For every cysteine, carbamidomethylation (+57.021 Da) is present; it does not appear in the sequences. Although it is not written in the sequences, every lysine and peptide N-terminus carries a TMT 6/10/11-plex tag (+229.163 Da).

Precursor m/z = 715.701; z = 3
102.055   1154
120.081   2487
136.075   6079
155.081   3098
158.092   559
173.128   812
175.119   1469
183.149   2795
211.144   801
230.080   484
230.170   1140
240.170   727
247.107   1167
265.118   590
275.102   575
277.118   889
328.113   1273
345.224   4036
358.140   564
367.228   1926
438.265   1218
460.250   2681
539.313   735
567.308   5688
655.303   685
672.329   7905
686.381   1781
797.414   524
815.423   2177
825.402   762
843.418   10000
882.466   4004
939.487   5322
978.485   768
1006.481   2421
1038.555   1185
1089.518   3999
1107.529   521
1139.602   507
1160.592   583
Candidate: HAEFEYTVGPIPDDLGR
Estimated confidence: 0.99
PTMs: only the fixed ones | Elemental formula: C94[13C]4H146N23[15N]O30 | Bonds covered: 12 of 16 | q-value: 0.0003 | Source protein: Alpha-mannosidase (NEMVEDRAFT_v1g244860, A7SFA1) | Taxon: Nematostella vectensis
Peak labels: 102.055 (imm. E), 120.081 (imm. F), 136.075 (imm. Y), 155.081 (internal GP), 158.092 (y1-NH3), 175.119 (y1), 183.149 (internal PI-CO), 211.144 (internal PI), 230.170 (intact tag), 247.107 (internal YT-H2O), 265.118 (internal YT), 277.118 (internal EF), 328.113 (internal PDD), 345.224 (y3), 367.228 (b1), 438.265 (b2), 460.250 (y4), 539.313 (a3), 567.308 (b3), 655.303 (y6-NH3), 672.329 (y6), 815.423 (a5), 825.402 (b5-H2O), 843.418 (b5), 882.466 (y8), 939.487 (y9), 978.485 (a6), 1006.481 (b6), 1038.555 (y10), 1089.518 (b7-H2O), 1107.529 (b7), 1139.602 (y11)

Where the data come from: The analysed material came from Nematostella vectensis. Sample details: material: decellularized mesoglea (extracellular matrix). Digestion protease: trypsin. Instrument used: Q Exactive.